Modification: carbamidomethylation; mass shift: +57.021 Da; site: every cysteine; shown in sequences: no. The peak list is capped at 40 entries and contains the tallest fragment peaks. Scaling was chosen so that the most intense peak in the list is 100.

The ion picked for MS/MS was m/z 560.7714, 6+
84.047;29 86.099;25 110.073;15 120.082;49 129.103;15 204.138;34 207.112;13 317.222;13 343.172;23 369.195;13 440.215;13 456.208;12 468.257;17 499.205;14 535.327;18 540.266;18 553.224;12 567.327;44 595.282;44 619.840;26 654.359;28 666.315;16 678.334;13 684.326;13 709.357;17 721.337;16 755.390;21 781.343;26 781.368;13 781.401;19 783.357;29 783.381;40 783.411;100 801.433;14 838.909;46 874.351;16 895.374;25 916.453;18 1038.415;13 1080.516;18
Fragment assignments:
y2 +GK 204.138
y3 +L 317.222
y5 +AF 535.327
y7 +HE 801.433
y8 +D 916.453
y9²⁺ +Y 540.266
y12²⁺ +SFQ 721.337
b5 567.327
b6 +S 654.359
b7 +E 783.411
b11²⁺ 619.840
b14²⁺ +PPE 781.401
b15²⁺ +D 838.909
y1-H2O 129.103
y10-H2O²⁺ 595.282
b9-H2O²⁺ 468.257
int(GER) 343.172
imm. L/I 86.099
imm. H 110.073
imm. F 120.082
Matches: {"VVRPDSELGERPPEDNQSFQYDHEAFLGK": "90%"}
PTMs: none; Chemical formula: C147H219N41O50; Calculated mass: 3358.5854 Da; Matched intensity: 61%; Bonds covered: 13 of 28; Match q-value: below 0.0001; From protein: Reticulocalbin-1 (RCN1, Q15293); Order not shown by the fragments: V1-D5, L8-R11, P12-E14, N16-Q17, S18-Q20, H23-E24, A25-F26, G28-K29

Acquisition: This sample is of Homo sapiens origin. Protein cleavage by trypsin. Spectra from TripleTOF 5600.